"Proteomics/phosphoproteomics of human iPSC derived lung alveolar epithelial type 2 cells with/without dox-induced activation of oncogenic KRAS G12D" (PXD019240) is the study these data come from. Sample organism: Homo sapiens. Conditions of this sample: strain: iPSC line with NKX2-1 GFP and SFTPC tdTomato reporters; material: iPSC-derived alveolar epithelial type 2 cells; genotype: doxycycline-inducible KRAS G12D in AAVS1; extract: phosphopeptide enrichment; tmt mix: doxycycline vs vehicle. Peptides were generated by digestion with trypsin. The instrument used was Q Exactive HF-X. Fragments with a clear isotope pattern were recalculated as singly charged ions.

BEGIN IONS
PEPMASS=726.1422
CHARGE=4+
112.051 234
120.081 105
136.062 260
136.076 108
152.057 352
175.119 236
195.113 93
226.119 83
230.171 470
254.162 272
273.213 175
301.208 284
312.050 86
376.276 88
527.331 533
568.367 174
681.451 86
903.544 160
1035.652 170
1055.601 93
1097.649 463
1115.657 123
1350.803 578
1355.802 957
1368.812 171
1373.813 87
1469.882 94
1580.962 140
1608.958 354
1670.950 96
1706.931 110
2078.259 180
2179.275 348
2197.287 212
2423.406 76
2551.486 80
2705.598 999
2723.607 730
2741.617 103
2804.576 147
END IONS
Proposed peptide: [TMT6plex]-APGLLTPRPPGS[Phospho]PRPPPPVT[Phospho]PAALR - 0.90
Modified residues: a TMT 6/10/11-plex tag on the N-terminus, phosphorylation on S12 and phosphorylation on T20; Formula: C123[13C]4H212N35[15N]O37P2; Share of listed intensity explained: 51%; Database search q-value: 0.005
Peak identities:
y1 175.12
int. PP 195.11
intact tag 230.17
int. PR 254.16
a1 273.21
b1 301.21
y5 527.33
b4 568.37
b5 681.45
y9-H3PO4 903.54
b8 1035.65
y11-H3PO4 1097.65
y13-H3PO4 1350.80
b12-H3PO4 1355.80
b14-H3PO4 1608.96
b14 1706.93